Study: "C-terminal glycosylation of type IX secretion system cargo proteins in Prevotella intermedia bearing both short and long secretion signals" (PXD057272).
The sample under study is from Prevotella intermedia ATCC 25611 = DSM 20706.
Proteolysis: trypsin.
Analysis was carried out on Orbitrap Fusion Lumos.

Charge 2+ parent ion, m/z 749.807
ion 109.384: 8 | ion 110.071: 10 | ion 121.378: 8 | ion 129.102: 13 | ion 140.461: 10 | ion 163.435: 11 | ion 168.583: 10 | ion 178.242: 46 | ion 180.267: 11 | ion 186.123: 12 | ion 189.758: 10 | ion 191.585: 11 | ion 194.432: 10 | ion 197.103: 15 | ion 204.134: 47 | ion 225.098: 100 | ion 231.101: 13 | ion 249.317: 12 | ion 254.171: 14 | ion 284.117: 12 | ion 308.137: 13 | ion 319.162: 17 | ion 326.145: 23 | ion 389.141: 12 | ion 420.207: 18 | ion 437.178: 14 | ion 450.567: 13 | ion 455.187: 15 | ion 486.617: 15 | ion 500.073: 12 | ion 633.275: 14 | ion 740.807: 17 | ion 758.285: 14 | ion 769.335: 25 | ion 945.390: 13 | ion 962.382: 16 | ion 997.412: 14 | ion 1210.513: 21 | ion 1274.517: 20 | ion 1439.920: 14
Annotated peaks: 110.07 immonium H, 129.10 y1-H2O, 186.12 y2-H2O, 197.10 a2, 204.13 y2, 225.10 b2, 308.14 b3-H2O, 319.16 y3, 326.15 b3, 420.21 y4, 437.18 b4-H2O, 455.19 b4, 740.81 parent-H2O++, 769.34 y7, 1210.51 y11-CH4SO, 1274.52 y11
Match: SHTEM(+15.99)QGYETDGK (prob. 0.99)
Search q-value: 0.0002
Protein's organism: Prevotella intermedia
Stretches of unproven order: S1-H2, M5-Q6, G7-E9, G12-K13